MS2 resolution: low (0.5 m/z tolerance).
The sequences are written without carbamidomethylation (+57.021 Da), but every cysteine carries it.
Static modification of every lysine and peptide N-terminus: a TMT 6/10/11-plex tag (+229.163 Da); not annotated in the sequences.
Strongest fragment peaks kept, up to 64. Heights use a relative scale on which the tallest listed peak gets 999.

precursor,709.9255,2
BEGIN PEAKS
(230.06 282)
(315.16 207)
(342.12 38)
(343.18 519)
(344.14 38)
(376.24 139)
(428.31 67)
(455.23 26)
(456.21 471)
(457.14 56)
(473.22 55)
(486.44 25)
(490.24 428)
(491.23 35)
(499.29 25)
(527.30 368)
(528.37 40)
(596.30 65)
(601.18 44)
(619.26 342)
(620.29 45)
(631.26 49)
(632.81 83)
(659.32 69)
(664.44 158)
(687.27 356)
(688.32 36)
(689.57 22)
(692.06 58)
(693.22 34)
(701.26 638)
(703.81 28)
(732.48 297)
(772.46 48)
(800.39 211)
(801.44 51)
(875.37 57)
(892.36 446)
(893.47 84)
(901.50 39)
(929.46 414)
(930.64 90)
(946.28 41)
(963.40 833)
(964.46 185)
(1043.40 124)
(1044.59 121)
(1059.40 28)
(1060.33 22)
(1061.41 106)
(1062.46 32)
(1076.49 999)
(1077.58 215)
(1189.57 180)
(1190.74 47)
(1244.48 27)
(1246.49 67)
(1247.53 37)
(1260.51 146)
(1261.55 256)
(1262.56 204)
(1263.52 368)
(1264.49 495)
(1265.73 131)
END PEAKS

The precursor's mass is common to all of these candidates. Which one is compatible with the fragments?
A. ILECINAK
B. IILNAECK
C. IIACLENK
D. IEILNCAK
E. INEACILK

Option C. b and y ion matches: 6 for A, 6 for B, 14 for C, 4 for D and 6 for E.

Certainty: 99%
What each peak is: 315.16 = a1, 343.18 = b1, 376.24 = y1, 428.31 = a2, 456.21 = b2, 457.14 = b2 M+1, 490.24 = y2, 491.23 = y2 M+1, 499.29 = a3, 527.30 = b3, 528.37 = b3 M+1, 601.18 = y3-H2O, 619.26 = y3, 620.29 = y3 M+1, 659.32 = a4, 687.27 = b4, 688.32 = b4 M+1, 701.26 = precursor-H2O^2, 732.48 = y4, 772.46 = a5, 800.39 = b5, 801.44 = b5 M+1, 875.37 = y5-NH3, 892.36 = y5, 893.47 = y5 M+1, 901.50 = a6, 929.46 = b6, 930.64 = b6 M+1, 963.40 = y6, 964.46 = y6 M+1, 1043.40 = b7, 1059.40 = y7-NH3, 1060.33 = y7-NH3 M+1, 1076.49 = y7, 1077.58 = y7 M+1